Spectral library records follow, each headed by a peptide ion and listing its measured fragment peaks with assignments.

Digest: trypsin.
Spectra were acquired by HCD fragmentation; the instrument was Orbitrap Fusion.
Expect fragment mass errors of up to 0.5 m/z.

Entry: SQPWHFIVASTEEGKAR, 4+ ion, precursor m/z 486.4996
[129.17, 52]
[175.09, 39] y(1)
[181.05, 38]
[185.12, 29]
[197.20, 34]
[199.11, 43]
[200.13, 37]
[201.16, 27]
[216.07, 62] b(2)
[228.11, 23] y(2)-H2O
[246.28, 24]
[284.13, 23]
[327.32, 29]
[336.19, 15]
[341.26, 20]
[376.81, 23]
[385.24, 12]
[395.72, 14] y(7)(2+)
[413.91, 31]
[421.15, 29]
[431.23, 44] y(4)
[475.15, 29] y(9)(2+)
[482.22, 81]
[524.43, 26] y(10)(2+)
[529.49, 38]
[560.31, 48] y(5)
[568.11, 100]
[571.34, 36]
[576.81, 28] y(15)(3+)
[615.39, 25]
[619.59, 54] y(16)(3+)
[620.33, 21]
[654.52, 27] y(12)(2+)
[681.26, 24]
[689.28, 37] y(6)
[722.71, 16]
[723.32, 21] y(13)(2+)
[731.28, 19]
[732.26, 21]
[744.33, 23]
[790.30, 20] y(7)
[802.38, 12]
[814.59, 14]
[851.49, 11]
[855.36, 12]
[877.36, 34] y(8)
[878.42, 18]
[916.51, 5]
[930.58, 5]
[947.73, 4]
[948.41, 33] y(9)
[949.39, 20] y(9)+i
[984.55, 5]
[1003.46, 3]
[1021.36, 3]
[1047.53, 19] y(10)
[1048.48, 7]
[1099.50, 3]
[1108.59, 6]
[1142.54, 3] y(11)-H2O
[1160.58, 12] y(11)
[1161.58, 5] y(11)+i
[1307.69, 5] y(12)
[1308.66, 4] y(12)+i
How sure: confident